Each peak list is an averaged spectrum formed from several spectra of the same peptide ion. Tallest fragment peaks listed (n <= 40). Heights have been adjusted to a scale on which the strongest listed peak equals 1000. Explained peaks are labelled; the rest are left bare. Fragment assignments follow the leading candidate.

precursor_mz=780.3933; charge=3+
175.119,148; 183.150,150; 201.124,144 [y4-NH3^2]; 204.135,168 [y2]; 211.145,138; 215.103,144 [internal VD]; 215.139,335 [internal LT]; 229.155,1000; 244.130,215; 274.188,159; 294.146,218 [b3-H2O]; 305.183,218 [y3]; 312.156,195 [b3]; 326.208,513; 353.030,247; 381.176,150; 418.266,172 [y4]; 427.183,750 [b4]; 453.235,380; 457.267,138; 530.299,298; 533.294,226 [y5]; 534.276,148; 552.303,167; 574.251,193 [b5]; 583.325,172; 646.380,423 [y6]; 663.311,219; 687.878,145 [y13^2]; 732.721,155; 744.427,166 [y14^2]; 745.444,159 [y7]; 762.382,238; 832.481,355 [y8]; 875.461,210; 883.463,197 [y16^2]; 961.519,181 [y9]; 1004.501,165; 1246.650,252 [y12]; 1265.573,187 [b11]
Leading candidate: E[-18.0106]TVDFYDLKGDLESVLDLTGK, 99%
Calculated monoisotopic mass: 2338.1580 Da
Explained intensity: 49%
Order not fixed by the main ion series: E1-V3, Y6-D7, G10-D11, G20-K21

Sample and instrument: organism=Escherichia coli. The method of fragmentation was HCD.